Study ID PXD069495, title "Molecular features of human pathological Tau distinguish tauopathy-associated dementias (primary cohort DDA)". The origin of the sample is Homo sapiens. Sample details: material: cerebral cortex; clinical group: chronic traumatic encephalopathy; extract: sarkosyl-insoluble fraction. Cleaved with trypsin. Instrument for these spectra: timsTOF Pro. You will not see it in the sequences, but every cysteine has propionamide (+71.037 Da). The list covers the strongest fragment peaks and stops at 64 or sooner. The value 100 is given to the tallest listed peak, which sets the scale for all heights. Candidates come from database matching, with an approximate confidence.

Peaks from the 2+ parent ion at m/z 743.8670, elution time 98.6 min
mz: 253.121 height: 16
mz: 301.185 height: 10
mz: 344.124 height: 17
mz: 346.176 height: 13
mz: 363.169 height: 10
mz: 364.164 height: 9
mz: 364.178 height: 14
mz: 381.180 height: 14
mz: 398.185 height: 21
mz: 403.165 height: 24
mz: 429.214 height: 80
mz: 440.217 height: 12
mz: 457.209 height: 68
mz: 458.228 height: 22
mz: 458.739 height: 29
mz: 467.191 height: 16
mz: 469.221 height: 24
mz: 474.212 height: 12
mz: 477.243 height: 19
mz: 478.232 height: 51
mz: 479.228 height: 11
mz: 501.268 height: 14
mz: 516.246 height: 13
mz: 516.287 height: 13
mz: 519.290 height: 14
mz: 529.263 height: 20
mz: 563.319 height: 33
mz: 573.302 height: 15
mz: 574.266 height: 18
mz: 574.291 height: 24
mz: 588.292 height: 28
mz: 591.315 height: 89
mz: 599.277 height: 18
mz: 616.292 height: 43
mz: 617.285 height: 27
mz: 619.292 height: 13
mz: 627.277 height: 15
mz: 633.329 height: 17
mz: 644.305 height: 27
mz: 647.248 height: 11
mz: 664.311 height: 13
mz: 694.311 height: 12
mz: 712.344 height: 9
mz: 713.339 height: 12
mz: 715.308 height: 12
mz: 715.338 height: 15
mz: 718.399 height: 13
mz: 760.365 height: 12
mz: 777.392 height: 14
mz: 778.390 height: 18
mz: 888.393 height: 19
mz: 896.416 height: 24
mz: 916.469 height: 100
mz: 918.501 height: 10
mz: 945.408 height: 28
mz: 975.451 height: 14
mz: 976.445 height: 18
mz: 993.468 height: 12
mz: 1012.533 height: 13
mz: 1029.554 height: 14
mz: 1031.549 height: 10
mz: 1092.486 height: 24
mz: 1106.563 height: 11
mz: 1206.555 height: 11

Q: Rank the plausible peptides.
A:
* SYLNIWSELQAY, 99%

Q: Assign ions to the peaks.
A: 253.121 y2; 346.176 b3-H2O; 363.169 y3-H2O; 381.180 y3; 403.165 int(WSE); 458.228 int(SELQ); 477.243 y4-NH3; 478.232 b4; 516.246 int(IWSE); 563.319 a5; 573.302 b5-H2O; 574.291 b5-NH3; 591.315 b5; 760.365 b6-NH3; 777.392 b6; 896.416 y7; 975.451 b8-H2O; 976.445 b8-NH3; 993.468 b8; 1106.563 b9

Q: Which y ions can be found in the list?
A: y2, y3 and y7.

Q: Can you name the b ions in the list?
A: b4, b5, b6, b8 and b9.

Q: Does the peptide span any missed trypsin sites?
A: No.